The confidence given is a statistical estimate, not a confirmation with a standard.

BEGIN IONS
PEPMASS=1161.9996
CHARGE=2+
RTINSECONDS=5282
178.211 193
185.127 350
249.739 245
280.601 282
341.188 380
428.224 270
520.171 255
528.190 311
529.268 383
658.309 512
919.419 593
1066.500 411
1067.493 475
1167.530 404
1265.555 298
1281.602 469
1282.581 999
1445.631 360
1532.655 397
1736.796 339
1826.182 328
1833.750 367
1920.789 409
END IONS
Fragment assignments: y3+ (341.188); y4+ (428.224); y5+ (529.268); y6+ (658.309); y8+ (919.419); y9+ (1066.500); y10+ (1167.530); y11+ (1282.581); y12+ (1445.631); y13+ (1532.655); y16+ (1833.750); y17+ (1920.789); b2+ (185.127); y11-NH3+ (1265.555)
Match: AIMSSGDESYN[Deamidated]TFFNETSHGK (98%)
Mods: deamidation on N11 | Chemical formula: C99H143N25O38S | Precursor mass error: +4.3 ppm | Matched intensity: 68% | Bonds covered: 13 of 20 | Precursor neutral mass: 2321.985 Da

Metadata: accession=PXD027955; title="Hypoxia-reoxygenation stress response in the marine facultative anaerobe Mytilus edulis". Species: Mytilus edulis. Experimental condition: material: digestive gland mitochondria; extract: phosphoprotein enrichment; treatment: hypoxia-reoxygenation (10 min anoxia, 15 min reoxygenation). The enzyme used for digestion was trypsin. Measurements were performed with Q Exactive as the instrument.